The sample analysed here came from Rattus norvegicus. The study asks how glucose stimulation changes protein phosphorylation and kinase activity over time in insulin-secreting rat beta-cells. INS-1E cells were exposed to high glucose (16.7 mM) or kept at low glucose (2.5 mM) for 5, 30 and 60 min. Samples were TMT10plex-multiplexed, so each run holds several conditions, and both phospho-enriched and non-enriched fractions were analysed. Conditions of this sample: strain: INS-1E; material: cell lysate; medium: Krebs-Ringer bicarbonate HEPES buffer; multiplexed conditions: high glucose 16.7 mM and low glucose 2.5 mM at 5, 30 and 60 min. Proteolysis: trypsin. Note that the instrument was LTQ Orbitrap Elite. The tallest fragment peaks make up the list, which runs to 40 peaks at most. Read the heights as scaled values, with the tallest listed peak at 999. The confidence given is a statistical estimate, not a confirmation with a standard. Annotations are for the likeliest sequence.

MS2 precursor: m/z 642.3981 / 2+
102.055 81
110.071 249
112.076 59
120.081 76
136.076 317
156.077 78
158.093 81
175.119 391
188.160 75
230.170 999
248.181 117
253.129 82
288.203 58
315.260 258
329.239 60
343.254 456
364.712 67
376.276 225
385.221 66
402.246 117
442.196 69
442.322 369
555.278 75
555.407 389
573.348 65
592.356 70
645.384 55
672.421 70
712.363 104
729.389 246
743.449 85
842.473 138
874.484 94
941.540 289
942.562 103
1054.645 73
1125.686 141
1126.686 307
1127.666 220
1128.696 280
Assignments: 175.119 y1 +R; 288.203 y2 +I; 402.246 y3 +N; 729.389 y6 +PTE; 842.473 y7 +I; 941.540 y8 +V; 343.254 b1 +(+229.16)-I; 442.322 b2 +V; 555.407 b3 +I; 158.093 y1-NH3; 385.221 y3-NH3; 712.363 y6-NH3; 315.260 a1; 442.196 int. PTEN; 555.278 int. PTENI; 102.055 imm(E); 230.170 whole tag
Ranking:
- (+229.16)-IVIPTENIR [firm, 99%]
Modified residues: a TMT 6/10/11-plex tag on the N-terminus
Mass error: +0.4 ppm
Matched intensity: 59%
Bonds covered: 6 of 8
Measured neutral mass: 1282.782 Da